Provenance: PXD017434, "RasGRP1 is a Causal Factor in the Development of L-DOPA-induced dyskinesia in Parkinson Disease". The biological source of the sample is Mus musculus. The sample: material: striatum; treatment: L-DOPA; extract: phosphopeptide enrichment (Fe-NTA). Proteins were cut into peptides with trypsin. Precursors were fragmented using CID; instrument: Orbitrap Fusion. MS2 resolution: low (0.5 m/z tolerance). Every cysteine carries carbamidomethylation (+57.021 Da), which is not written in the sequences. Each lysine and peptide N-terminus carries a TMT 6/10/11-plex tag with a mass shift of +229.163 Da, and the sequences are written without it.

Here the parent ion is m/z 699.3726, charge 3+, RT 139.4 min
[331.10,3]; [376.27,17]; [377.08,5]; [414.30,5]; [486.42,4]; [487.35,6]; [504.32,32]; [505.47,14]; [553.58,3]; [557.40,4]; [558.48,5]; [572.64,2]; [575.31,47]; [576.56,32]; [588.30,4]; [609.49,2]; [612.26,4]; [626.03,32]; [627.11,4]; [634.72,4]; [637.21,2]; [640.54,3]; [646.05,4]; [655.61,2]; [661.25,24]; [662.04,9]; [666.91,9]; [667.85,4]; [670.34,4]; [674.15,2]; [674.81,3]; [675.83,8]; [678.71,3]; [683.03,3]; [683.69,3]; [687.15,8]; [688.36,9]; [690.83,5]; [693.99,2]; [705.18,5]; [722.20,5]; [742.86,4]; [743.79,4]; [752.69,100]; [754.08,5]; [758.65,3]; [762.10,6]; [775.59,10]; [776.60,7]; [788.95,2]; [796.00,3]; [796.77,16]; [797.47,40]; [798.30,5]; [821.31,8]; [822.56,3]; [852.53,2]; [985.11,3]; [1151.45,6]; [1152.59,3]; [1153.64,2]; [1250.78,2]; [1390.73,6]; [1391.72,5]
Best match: VS[Phospho]PEVGSADVASIAQK
Confidence in the match: fairly confident, 85%
Also possible: VSPEVGS[Phospho]ADVASIAQK [doubtful, 10%]
Theoretical neutral mass: 2095.0968 Da; Bonds covered: 10 of 15; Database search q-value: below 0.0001; Source protein: WASH complex subunit 2 (Washc2, Q6PGL7); Residues: 746-761; Protein's organism: Mus musculus; Observed mass: 2095.096 Da; Residues whose order the peaks leave open: V1-P3, G6-D9
Marked peaks for the first candidate:
[331.10,3] [unassigned]; [376.27,17] [y1]; [377.08,5] [y1 M+1]; [414.30,5] [unassigned]; [486.42,4] [unassigned]; [487.35,6] [unassigned]; [504.32,32] [y2]; [505.47,14] [y2 M+1]; [553.58,3] [unassigned]; [557.40,4] [unassigned]; [558.48,5] [unassigned]; [572.64,2] [unassigned]; [575.31,47] [y3]; [576.56,32] [unassigned]; [588.30,4] [unassigned]; [609.49,2] [unassigned]; [612.26,4] [b11-H3PO4^2]; [626.03,32] [b10^2]; [627.11,4] [unassigned]; [634.72,4] [unassigned]; [637.21,2] [unassigned]; [640.54,3] [unassigned]; [646.05,4] [unassigned]; [655.61,2] [unassigned]; [661.25,24] [b11^2]; [662.04,9] [unassigned]; [666.91,9] [parent-H3PO4^3]; [667.85,4] [unassigned]; [670.34,4] [y4-H2O]; [674.15,2] [unassigned]; [674.81,3] [unassigned]; [675.83,8] [unassigned]; [678.71,3] [unassigned]; [683.03,3] [unassigned]; [683.69,3] [unassigned]; [687.15,8] [unassigned]; [688.36,9] [y4]; [690.83,5] [unassigned]; [693.99,2] [unassigned]; [705.18,5] [unassigned]; [722.20,5] [b4]; [742.86,4] [unassigned]; [743.79,4] [unassigned]; [752.69,100] [y13^2]; [754.08,5] [unassigned]; [758.65,3] [unassigned]; [762.10,6] [unassigned]; [775.59,10] [y5]; [776.60,7] [unassigned]; [788.95,2] [unassigned]; [796.00,3] [unassigned]; [796.77,16] [b14^2]; [797.47,40] [unassigned]; [798.30,5] [unassigned]; [821.31,8] [b5]; [822.56,3] [unassigned]; [852.53,2] [unassigned]; [985.11,3] [unassigned]; [1151.45,6] [b9]; [1152.59,3] [unassigned]; [1153.64,2] [unassigned]; [1250.78,2] [unassigned]; [1390.73,6] [unassigned]; [1391.72,5] [unassigned]